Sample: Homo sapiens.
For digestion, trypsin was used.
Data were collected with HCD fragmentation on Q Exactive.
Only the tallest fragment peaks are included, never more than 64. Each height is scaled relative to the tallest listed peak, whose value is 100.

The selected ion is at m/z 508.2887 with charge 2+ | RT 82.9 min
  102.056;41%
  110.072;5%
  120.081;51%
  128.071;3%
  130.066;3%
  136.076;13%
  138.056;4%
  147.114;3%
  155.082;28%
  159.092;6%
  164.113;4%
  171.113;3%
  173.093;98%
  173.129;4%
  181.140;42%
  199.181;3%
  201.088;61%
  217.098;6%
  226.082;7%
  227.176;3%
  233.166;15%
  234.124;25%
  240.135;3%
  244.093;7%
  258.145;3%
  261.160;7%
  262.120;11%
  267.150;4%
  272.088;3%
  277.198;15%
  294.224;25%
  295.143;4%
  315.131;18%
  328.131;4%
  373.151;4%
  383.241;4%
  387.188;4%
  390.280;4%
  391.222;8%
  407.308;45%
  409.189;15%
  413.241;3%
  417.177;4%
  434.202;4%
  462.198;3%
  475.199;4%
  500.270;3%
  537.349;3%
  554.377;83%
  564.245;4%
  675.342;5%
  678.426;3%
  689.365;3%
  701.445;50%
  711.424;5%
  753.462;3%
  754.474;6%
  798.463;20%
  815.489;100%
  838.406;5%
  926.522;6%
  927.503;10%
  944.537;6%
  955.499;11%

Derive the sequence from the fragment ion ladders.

From precursor m/z 508.2887 and charge 2+, the neutral mass comes to 1014.563 Da.

The y-ion series, read from the C-terminus, with a start of 19.018 (water plus a proton):
y1 181.140: +162.122 = R(+6.02)
y2 294.224: +113.084 = L/I
y3 407.308: +113.084 = L/I
y4 554.377: +147.069 = F
y5 701.445: +147.068 = F
y6 815.489: +114.044 = N
y7 944.537: +129.048 = E
The gap from the last y ion to the whole peptide (MH+) is 71.03, which corresponds to A

We read the b series from the N-terminus, starting from a proton (1.007):
b2 201.088: +200.081 = possibly A + E, or C + P
b3 315.131: +114.043 = N
b4 462.198: +147.067 = F

AENFFILR[+6.0201] is the matched peptide, and its calculated mass is 1014.559 Da. The steps do not tell L from I, so the letters chosen there are not shown by the ladders.

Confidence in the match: 0.99
Marked peaks:
ion	m/z
y1	181.14
y2	294.22
y3	407.31
y4	554.38
y5	701.45
y6	815.49
y7	944.54
b2	201.09
b3	315.13
b4	462.20
y1-NH3	164.11
y2-NH3	277.20
y3-NH3	390.28
y4-NH3	537.35
y6-NH3	798.46
y7-H2O	926.52
y7-NH3	927.50
a2	173.09
a4	434.20
int. IL-CO	199.18
int. EN-H2O	226.08
int. IL	227.18
int. FI-CO	233.17
int. NF-CO	234.12
int. EN	244.09
int. FI	261.16
int. NF	262.12
int. FF-CO	267.15
int. FF	295.14
int. NFF	409.19
imm(E)	102.06
imm(F)	120.08